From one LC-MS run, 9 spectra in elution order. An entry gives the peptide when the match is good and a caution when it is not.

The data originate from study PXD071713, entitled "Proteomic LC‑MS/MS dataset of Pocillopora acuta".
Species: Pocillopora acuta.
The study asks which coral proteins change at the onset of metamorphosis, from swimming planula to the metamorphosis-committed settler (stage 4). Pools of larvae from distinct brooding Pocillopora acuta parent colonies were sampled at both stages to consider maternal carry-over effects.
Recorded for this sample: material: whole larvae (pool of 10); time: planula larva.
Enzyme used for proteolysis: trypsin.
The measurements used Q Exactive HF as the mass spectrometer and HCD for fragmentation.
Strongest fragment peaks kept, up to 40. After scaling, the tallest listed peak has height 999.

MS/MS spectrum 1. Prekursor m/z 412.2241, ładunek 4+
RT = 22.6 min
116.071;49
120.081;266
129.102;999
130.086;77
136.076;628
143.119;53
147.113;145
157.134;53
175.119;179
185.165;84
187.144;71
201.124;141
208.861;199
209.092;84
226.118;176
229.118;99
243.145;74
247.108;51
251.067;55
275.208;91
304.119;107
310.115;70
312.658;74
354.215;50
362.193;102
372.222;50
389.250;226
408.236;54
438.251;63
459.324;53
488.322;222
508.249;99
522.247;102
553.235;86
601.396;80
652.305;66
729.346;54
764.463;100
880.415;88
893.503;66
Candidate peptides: {"DGHDKVVEYLVNKK as its M+2 isotope": 0.99}
Elemental formula: C73H118N20O23
Explained intensity: 65%
Cleavages seen: 10 of 13
Matched peaks:
- 129.102: y1-18
- 130.086: y1-17
- 136.076: imm Y
- 147.113: y1
- 201.124: int. VE-28
- 229.118: int. VE
- 243.145: int. NK
- 275.208: y2
- 310.115: b3
- 372.222: y3-17
- 389.250: y3
- 438.251: y7-18^2
- 488.322: y4
- 522.247: b9^2
- 553.235: b5
- 601.396: y5
- 652.305: b6
- 764.463: y6
- 880.415: b8
- 893.503: y7

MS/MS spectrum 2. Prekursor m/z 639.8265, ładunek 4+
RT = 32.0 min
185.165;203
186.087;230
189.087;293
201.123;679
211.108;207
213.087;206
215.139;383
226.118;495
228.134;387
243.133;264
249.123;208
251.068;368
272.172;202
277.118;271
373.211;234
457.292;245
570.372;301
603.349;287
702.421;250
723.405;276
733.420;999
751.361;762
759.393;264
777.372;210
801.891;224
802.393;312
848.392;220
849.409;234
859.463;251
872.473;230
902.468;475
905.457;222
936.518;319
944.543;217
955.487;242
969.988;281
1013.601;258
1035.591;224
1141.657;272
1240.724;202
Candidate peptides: {"VQEFIELQNKYDGERTDLMVK as its M+1 isotope": 0.60, "none of these": 0.40}
Matched peaks:
- 211.108: b2-17
- 228.134: b2
- 859.463: b7
- 905.457: y15^2
- 969.988: y16^2

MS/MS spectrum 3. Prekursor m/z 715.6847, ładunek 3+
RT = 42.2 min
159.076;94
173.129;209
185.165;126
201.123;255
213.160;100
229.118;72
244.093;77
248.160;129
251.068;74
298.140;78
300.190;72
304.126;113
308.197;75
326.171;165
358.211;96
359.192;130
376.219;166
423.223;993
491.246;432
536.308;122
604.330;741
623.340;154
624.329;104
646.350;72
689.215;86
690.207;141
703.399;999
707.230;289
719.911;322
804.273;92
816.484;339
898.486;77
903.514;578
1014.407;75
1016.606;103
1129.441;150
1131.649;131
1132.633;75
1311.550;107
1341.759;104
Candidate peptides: {"ASSDCENPPLDISIVIDQTK": 0.90}
Matched peaks:
- 159.076: b2
- 173.129: int. IS-28
- 185.165: int. IV-28
- 201.123: int. IS
- 213.160: int. IV
- 229.118: int. LD
- 244.093: int. EN
- 248.160: y2
- 300.190: int. SIV
- 308.197: int. PPL
- 326.171: int. PLD
- 358.211: y3-18
- 359.192: y3-17
- 376.219: y3
- 423.223: int. PPLD
- 491.246: y4
- 536.308: int. PPLDI
- 604.330: y5
- 623.340: int. PPLDIS
- 689.215: b7-18
- 690.207: b7-17
- 703.399: y6
- 707.230: b7
- 719.911: y13^2
- 816.484: y7
- 903.514: y8
- 1016.606: y9
- 1129.441: b11
- 1311.550: b13-18
- 1341.759: y12

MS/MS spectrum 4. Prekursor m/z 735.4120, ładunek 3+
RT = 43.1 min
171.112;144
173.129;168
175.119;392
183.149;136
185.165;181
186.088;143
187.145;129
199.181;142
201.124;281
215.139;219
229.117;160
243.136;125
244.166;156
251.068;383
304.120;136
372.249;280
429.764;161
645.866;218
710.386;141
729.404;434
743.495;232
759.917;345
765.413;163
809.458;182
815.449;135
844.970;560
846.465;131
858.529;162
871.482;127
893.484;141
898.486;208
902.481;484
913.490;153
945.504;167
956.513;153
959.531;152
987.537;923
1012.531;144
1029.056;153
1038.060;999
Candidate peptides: {"KTGLDAVVEFGIDDSLLVRR as its M+1 isotope": 0.99}
Elemental formula: C97H163N27O31
Explained intensity: 70%
Cleavages seen: 11 of 19
Matched peaks:
- 171.112: int. GL
- 173.129: int. SL-28
- 175.119: y1
- 201.124: int. SL
- 229.117: int. LD
- 372.249: y6^2
- 429.764: y7^2
- 645.866: y11^2
- 710.386: y12^2
- 729.404: precursor-17^3
- 743.495: y6
- 759.917: y13^2
- 809.458: y14^2
- 844.970: y15^2
- 858.529: y7
- 893.484: y16-18^2
- 902.481: y16^2
- 913.490: b9
- 956.513: y8-17
- 987.537: y18^2
- 1029.056: y19-18^2
- 1038.060: y19^2

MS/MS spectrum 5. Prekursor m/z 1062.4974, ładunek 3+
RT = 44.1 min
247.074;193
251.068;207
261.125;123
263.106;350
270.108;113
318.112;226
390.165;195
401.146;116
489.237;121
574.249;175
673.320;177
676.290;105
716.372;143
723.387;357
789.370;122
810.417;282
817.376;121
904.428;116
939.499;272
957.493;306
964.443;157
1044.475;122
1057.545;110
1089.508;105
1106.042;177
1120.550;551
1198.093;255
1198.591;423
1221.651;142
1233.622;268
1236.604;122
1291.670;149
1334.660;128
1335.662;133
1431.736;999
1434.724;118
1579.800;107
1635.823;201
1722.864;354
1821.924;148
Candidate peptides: {"MDATANDAPSPYEVSGFPTIYFSPMYGKK as its M+1 isotope": 0.95}
Elemental formula: C145H210N32O45S2
Explained intensity: 67%
Cleavages seen: 13 of 28
Matched peaks:
- 247.074: b2
- 261.125: int. PY
- 318.112: b3
- 390.165: int. PYE
- 401.146: b4-18
- 489.237: int. PYEV
- 574.249: int. PSPYE
- 673.320: int. PSPYEV
- 716.372: y12^2
- 723.387: y6
- 810.417: y7
- 957.493: y8
- 1106.042: y19^2
- 1120.550: y9
- 1198.093: y21^2
- 1198.591: y21^2 isotope
- 1233.622: y10
- 1431.736: y12
- 1635.823: y14
- 1722.864: y15
- 1821.924: y16

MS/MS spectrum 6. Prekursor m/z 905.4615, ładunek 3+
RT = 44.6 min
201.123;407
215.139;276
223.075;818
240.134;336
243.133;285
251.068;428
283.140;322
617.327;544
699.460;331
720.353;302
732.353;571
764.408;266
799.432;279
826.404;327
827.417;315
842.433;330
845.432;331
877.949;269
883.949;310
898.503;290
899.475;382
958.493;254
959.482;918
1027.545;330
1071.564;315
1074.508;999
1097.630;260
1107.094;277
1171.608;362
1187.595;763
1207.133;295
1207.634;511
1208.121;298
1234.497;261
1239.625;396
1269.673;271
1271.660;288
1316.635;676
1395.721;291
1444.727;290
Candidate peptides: {"ATQAEAKVVELEKEIDNLDAELER as its M+1 isotope": 0.90}
Elemental formula: C115H193N31O44
Explained intensity: 58%
Cleavages seen: 15 of 23
Matched peaks:
- 215.139: int. EL-28
- 243.133: int. EL
- 283.140: b3-18
- 617.327: y5
- 732.353: y6
- 799.432: b8
- 827.417: y7-18
- 845.432: y7
- 898.503: b9
- 959.482: y8
- 1027.545: b10
- 1071.564: y18^2
- 1074.508: y9
- 1107.094: y19^2
- 1171.608: y20^2
- 1187.595: y10
- 1207.133: y21^2
- 1207.634: y21^2 isotope
- 1269.673: b12
- 1316.635: y11
- 1444.727: y12

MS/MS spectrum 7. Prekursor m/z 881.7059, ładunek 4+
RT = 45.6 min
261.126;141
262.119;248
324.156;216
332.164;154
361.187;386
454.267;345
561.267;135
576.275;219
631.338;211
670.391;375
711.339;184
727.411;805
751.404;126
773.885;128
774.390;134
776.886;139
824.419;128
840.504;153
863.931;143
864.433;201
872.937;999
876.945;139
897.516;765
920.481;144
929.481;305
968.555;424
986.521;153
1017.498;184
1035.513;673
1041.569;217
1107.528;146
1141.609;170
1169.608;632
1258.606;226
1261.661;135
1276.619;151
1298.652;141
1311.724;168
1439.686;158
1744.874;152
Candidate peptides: {"EVTGRYTLDPGSYLIIPTTFEPNHTGEFIVR as its M+1 isotope": 0.90}
Elemental formula: C161H244N40O49
Explained intensity: 47%
Cleavages seen: 11 of 30
Matched peaks:
- 711.339: b13-18^2
- 773.885: y13^2
- 774.390: y13^2 isotope
- 776.886: b14^2
- 824.419: y14^2
- 863.931: y15-18^2
- 864.433: y15-18^2 isotope
- 872.937: y15^2
- 876.945: precursor-18^4
- 920.481: b8
- 929.481: y16^2
- 1017.498: b9-18
- 1035.513: b9
- 1169.608: y10
- 1258.606: b12-18
- 1276.619: b12
- 1298.652: y11
- 1439.686: b13
- 1744.874: y15

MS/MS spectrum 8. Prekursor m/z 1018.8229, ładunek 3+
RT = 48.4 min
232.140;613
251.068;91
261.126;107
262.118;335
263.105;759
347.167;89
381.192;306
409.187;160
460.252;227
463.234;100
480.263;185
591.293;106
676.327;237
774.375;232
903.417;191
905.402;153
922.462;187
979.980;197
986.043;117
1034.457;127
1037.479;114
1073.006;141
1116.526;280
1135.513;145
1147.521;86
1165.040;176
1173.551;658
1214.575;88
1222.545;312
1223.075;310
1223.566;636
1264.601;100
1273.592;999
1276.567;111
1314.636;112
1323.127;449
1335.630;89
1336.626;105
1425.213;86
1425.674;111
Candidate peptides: {"GFGFVTVNSADDIQRAVEELNDTDLDGR as its M+1 isotope": 0.99}
Elemental formula: C129H201N37O49
Explained intensity: 64%
Cleavages seen: 17 of 27
Matched peaks:
- 232.140: y2
- 262.118: b3
- 347.167: y3
- 381.192: a4
- 409.187: b4
- 460.252: y4
- 591.293: b6-18
- 676.327: y6
- 905.402: y8
- 922.462: y16^2
- 979.980: y17^2
- 1037.479: y18^2
- 1073.006: y19^2
- 1116.526: y20^2
- 1147.521: y10
- 1165.040: y21-17^2
- 1173.551: y21^2
- 1214.575: y22-17^2
- 1223.075: y22^2
- 1264.601: y23-18^2
- 1273.592: y23^2
- 1276.567: y11
- 1323.127: y24^2

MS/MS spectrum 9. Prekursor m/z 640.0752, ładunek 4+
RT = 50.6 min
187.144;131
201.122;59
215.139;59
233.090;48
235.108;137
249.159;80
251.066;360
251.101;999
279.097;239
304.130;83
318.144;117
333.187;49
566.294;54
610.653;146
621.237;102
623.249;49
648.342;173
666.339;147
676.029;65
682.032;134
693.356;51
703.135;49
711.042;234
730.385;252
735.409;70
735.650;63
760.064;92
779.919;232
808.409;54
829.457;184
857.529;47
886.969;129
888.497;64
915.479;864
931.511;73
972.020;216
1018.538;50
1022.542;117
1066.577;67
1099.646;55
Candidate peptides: {"DYFSTIGDVVKAEVIRDWETGR as its M+1 isotope": 0.99}
Elemental formula: C114H174N30O37
Explained intensity: 71%
Cleavages seen: 12 of 21
Matched peaks:
- 187.144: int. TI-28
- 215.139: int. TI
- 235.108: int. FS
- 251.101: a2
- 279.097: b2
- 333.187: y3
- 566.294: y9^2
- 610.653: y16^3
- 666.339: y11^2
- 682.032: y18^3
- 711.042: y19^3
- 730.385: y12^2
- 760.064: y20^3
- 779.919: y13^2
- 829.457: y14^2
- 886.969: y15^2
- 915.479: y16^2
- 972.020: y17^2
- 1022.542: y18^2